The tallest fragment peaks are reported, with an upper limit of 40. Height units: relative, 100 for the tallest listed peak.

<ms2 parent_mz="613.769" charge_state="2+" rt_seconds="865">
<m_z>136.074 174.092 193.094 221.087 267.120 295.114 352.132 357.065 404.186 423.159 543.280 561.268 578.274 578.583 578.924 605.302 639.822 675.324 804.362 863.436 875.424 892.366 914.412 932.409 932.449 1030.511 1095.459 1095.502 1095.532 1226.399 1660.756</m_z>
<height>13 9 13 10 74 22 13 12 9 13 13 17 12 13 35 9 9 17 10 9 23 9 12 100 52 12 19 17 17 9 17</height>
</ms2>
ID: MYGAENPESTK [0.99]
Chemical formula: C51H79N13O20S; Calculated mass: 1225.5285 Da; Explained intensity: 44%; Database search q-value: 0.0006
Peak identities:
immonium Y: 136.074
a2: 267.120
b2: 295.114
b3: 352.132
y5-H2O: 543.280
y6: 675.324
y7: 804.362
y8: 875.424
b8: 892.366
y9-H2O: 914.412
y9: 932.449
y10: 1095.502

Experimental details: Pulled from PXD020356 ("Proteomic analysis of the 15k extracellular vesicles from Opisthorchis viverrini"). Origin (species): Opisthorchis viverrini. Experimental condition: material: extracellular vesicles pelleting at 15,000 g (microvesicles); extract: EV cargo (luminal) proteins. The protease here was trypsin. The peptides were measured on TripleTOF 6600.